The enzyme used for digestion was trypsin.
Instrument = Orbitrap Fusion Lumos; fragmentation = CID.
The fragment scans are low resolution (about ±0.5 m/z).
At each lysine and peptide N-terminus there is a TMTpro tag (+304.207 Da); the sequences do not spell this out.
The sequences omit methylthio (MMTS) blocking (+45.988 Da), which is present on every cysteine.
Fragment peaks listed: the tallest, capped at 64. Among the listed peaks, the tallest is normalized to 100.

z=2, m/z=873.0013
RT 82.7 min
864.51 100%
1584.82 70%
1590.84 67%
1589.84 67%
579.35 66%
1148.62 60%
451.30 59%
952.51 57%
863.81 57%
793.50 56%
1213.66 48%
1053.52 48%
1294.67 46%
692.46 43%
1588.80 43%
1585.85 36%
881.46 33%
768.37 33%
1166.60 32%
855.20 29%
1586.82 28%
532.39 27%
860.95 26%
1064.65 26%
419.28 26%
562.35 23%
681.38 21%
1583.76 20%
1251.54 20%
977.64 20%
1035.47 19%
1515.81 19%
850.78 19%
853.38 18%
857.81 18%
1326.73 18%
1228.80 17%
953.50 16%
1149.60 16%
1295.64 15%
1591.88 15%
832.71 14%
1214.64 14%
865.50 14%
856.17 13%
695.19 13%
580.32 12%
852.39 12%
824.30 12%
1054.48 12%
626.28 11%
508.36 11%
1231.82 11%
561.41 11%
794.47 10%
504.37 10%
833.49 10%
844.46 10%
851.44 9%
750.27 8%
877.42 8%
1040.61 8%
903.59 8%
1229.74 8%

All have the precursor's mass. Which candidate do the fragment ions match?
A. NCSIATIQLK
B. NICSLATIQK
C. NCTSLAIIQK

Answer: B

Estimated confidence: 0.99
Fragment ions: 864.51 = y5, 579.35 = y2, 1148.62 = b8-H2O, 451.30 = y1, 952.51 = b6, 863.81 = prec-H2O++, 793.50 = y4, 1213.66 = y8, 1053.52 = b7, 1294.67 = b9, 692.46 = y3, 881.46 = b5, 768.37 = b4, 1166.60 = b8, 532.39 = b2, 1064.65 = y7, 419.28 = b1, 562.35 = y2-NH3, 681.38 = b3, 977.64 = y6, 1035.47 = b7-H2O, 1326.73 = y9, 953.50 = b6 13C, 1295.64 = b9 13C, 1214.64 = y8 13C, 865.50 = y5 13C, 580.32 = y2 13C, 1054.48 = b7 13C, 561.41 = y2-H2O, 794.47 = y4 13C, 504.37 = a2, 750.27 = b4-H2O